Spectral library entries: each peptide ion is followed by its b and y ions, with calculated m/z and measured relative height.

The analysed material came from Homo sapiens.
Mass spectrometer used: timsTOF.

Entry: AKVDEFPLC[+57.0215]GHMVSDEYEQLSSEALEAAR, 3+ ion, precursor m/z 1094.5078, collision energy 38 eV
mass:317.193 rel_int:713 label:y3
mass:414.235 rel_int:316 label:b4
mass:543.277 rel_int:721 label:b5
mass:559.320 rel_int:213 label:y5
mass:627.800 rel_int:838 label:b11++
mass:630.357 rel_int:1000 label:y6
mass:690.346 rel_int:404 label:b6
mass:742.855 rel_int:566 label:b13++
mass:843.884 rel_int:338 label:b15++
mass:908.406 rel_int:353 label:b16++
mass:933.464 rel_int:309 label:y9
mass:989.937 rel_int:507 label:b17++
mass:1046.548 rel_int:346 label:y10
mass:1111.505 rel_int:382 label:y20++
mass:1118.488 rel_int:323 label:b19++
mass:1174.606 rel_int:419 label:y11
mass:1175.030 rel_int:765 label:b20++
mass:1218.546 rel_int:632 label:b21++
mass:1296.589 rel_int:566 label:y23++
mass:1303.649 rel_int:198 label:y12
mass:1326.583 rel_int:588 label:b23++
mass:1370.123 rel_int:419 label:y24++
mass:1466.712 rel_int:309 label:y13
mass:1518.684 rel_int:338 label:b27++
mass:1541.692 rel_int:522 label:y27++

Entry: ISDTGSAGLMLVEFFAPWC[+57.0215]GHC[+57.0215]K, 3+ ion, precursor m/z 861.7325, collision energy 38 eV
mass:201.123 rel_int:737 label:b2
mass:307.143 rel_int:337 label:y2
mass:316.150 rel_int:560 label:b3
mass:417.198 rel_int:491 label:b4
mass:472.697 rel_int:1000 label:y7++
mass:474.219 rel_int:343 label:b5
mass:501.224 rel_int:451 label:y4
mass:508.215 rel_int:703 label:y8++
mass:561.251 rel_int:789 label:b6
mass:581.750 rel_int:880 label:y9++
mass:632.289 rel_int:668 label:b7
mass:655.284 rel_int:594 label:y10++
mass:661.254 rel_int:211 label:y5
mass:689.310 rel_int:634 label:b8
mass:769.339 rel_int:406 label:y12++
mass:802.394 rel_int:326 label:b9
mass:825.881 rel_int:400 label:y13++
mass:847.334 rel_int:457 label:y6
mass:891.402 rel_int:606 label:y14++
mass:933.435 rel_int:211 label:b10
mass:944.387 rel_int:726 label:y7
mass:947.944 rel_int:634 label:y15++
mass:976.454 rel_int:646 label:y16++
mass:1011.973 rel_int:926 label:y17++
mass:1015.424 rel_int:389 label:y8
mass:1046.519 rel_int:240 label:b11
mass:1055.489 rel_int:211 label:y18++
mass:1084.000 rel_int:623 label:y19++
mass:1134.524 rel_int:611 label:y20++
mass:1139.027 rel_int:628 label:b21++
mass:1145.587 rel_int:211 label:b12
mass:1162.492 rel_int:497 label:y9
mass:1192.037 rel_int:686 label:y21++
mass:1235.553 rel_int:451 label:y22++
mass:1309.561 rel_int:823 label:y10
mass:1421.698 rel_int:354 label:b14
mass:1438.603 rel_int:491 label:y11
mass:1537.672 rel_int:366 label:y12

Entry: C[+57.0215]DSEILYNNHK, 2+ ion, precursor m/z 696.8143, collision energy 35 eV
mass:276.065 rel_int:152 label:b2
mass:284.172 rel_int:73 label:y2
mass:363.097 rel_int:235 label:b3
mass:398.215 rel_int:231 label:y3
mass:492.139 rel_int:1000 label:b4
mass:512.258 rel_int:320 label:y4
mass:605.224 rel_int:314 label:b5
mass:675.321 rel_int:890 label:y5
mass:718.308 rel_int:310 label:b6
mass:788.405 rel_int:478 label:y6
mass:881.371 rel_int:222 label:b7
mass:901.489 rel_int:177 label:y7
mass:1030.532 rel_int:183 label:y8
mass:1109.457 rel_int:106 label:b9
mass:1117.564 rel_int:218 label:y9
mass:1232.591 rel_int:114 label:y10
mass:1246.516 rel_int:81 label:b10

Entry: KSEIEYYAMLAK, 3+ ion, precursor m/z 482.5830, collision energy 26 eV
mass:218.150 rel_int:170 label:y2
mass:331.234 rel_int:289 label:y3
mass:345.177 rel_int:125 label:b3
mass:348.691 rel_int:399 label:y6++
mass:430.223 rel_int:318 label:y7++
mass:458.261 rel_int:248 label:b4
mass:462.274 rel_int:1000 label:y4
mass:533.312 rel_int:460 label:y5
mass:587.304 rel_int:775 label:b5
mass:696.375 rel_int:363 label:y6
mass:750.367 rel_int:495 label:b6
mass:859.438 rel_int:170 label:y7
mass:913.430 rel_int:232 label:b7
mass:984.467 rel_int:154 label:b8